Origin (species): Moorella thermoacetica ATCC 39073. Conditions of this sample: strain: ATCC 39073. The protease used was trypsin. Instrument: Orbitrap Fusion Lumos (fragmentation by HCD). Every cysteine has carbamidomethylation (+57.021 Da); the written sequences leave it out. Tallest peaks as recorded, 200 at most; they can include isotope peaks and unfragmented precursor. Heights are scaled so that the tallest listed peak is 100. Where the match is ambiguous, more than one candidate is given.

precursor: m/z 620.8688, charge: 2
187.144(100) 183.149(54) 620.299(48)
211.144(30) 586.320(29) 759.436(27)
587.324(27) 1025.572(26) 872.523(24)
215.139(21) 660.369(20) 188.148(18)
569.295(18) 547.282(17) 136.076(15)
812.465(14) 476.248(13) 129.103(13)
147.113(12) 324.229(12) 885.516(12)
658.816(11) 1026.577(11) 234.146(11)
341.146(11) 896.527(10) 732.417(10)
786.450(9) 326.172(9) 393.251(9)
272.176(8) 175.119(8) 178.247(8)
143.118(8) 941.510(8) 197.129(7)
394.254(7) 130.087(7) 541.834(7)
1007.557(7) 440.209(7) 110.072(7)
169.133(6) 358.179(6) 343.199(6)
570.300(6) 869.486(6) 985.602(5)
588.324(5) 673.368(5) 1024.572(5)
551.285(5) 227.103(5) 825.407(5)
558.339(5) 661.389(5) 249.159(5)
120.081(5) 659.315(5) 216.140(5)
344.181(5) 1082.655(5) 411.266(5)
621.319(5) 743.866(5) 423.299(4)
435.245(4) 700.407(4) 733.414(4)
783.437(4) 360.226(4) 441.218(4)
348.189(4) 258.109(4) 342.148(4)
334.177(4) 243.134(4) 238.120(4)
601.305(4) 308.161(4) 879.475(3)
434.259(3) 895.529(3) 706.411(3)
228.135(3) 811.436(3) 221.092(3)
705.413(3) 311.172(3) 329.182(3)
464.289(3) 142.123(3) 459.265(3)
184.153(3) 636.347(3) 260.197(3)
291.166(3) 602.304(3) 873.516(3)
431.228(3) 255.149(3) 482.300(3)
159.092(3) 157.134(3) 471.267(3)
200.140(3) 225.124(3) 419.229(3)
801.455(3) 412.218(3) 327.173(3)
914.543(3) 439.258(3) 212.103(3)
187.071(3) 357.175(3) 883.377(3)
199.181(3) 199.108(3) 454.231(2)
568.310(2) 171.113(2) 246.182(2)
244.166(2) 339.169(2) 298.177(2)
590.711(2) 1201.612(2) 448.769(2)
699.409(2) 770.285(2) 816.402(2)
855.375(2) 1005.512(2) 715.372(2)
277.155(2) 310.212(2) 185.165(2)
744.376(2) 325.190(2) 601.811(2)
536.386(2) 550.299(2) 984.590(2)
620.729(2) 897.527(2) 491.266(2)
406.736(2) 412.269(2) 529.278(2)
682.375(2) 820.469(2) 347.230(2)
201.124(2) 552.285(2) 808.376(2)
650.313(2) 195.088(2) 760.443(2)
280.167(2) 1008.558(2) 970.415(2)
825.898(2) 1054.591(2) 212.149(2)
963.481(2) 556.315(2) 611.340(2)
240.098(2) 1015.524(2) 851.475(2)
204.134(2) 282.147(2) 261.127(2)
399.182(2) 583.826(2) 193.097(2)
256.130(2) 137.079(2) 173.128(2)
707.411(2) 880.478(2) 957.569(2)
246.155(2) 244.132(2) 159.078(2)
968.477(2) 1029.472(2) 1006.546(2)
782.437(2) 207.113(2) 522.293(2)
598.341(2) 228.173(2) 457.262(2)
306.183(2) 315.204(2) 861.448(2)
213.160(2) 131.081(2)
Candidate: GTPLLVLAGAGSGK
Conf.: 99%
Chemical formula: C55H97N15O17 | Theoretical neutral mass: 1239.7187 Da | Mass error: +3.5 ppm | Matched intensity: 16% | Bonds covered: 12 of 13 | Precursor neutral mass: 1239.723 Da | Residues whose order the peaks leave open: G1-T2
Fragment assignments:
- y9, 759.436
- y10, 872.523
- y8, 660.369
- y7, 547.282
- y6, 476.248
- y1-H2O, 129.103
- y1, 147.113
- y1-NH3, 130.087
- y12++, 541.834
- y11, 985.602
- y12, 1082.655
- y4, 348.189
- b3-H2O, 238.120
- a3, 228.135
- b5-H2O, 464.289
- y3, 291.166
- b5, 482.300
- y5, 419.229
- y7-H2O, 529.278
- y9 iso1, 760.443
- y2, 204.134
- b3, 256.130
- b2, 159.078
- a2, 131.081